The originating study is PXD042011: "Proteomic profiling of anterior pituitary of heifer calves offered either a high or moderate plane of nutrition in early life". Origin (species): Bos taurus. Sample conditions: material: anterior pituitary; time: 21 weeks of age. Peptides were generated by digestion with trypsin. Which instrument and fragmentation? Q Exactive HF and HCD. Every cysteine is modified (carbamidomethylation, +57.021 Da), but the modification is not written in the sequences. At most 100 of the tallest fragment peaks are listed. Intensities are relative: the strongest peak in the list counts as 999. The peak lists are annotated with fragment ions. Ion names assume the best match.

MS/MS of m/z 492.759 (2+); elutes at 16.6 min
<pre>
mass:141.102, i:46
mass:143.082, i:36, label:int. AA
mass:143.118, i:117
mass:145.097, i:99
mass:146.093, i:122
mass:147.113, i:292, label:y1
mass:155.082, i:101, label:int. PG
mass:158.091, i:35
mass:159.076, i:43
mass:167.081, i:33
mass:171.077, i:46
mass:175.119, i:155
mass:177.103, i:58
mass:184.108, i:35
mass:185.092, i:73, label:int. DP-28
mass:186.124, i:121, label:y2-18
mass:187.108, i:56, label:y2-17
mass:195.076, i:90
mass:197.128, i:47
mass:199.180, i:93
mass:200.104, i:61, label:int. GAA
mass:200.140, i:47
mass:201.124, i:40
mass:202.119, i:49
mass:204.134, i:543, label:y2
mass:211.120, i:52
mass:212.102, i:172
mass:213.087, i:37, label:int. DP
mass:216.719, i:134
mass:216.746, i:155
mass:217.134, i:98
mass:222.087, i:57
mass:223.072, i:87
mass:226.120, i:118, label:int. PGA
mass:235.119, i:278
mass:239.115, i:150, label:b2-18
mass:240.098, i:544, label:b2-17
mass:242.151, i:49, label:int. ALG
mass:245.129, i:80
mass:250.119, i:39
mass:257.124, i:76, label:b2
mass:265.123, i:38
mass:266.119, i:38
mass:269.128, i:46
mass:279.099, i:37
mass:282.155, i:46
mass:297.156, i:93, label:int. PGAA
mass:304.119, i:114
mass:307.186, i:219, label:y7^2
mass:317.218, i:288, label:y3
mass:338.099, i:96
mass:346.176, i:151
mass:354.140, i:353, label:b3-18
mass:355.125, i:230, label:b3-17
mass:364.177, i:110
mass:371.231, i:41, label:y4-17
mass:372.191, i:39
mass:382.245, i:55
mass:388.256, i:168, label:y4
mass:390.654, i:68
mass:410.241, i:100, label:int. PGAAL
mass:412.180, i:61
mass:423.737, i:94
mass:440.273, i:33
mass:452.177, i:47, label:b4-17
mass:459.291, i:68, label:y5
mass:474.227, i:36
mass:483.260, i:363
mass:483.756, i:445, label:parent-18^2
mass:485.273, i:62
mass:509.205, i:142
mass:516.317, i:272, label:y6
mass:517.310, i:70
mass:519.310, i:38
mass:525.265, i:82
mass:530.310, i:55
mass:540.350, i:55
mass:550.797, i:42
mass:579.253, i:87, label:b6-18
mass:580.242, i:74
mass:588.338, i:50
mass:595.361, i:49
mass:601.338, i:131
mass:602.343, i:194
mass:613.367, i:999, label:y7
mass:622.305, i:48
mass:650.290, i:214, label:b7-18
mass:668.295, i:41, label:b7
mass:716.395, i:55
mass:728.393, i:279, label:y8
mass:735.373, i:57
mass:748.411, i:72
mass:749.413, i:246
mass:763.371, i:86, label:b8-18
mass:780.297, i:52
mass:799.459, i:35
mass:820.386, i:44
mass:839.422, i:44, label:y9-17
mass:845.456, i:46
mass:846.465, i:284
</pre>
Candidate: QQDPGAALGK, probability 99%
Modified residues: none
Elemental formula: C41H69N13O15
Theoretical neutral mass: 983.5036 Da
Intensity explained: 53%
Bonds covered: 8 of 9
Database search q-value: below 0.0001
Organism: Bos taurus
Neutral mass: 983.503 Da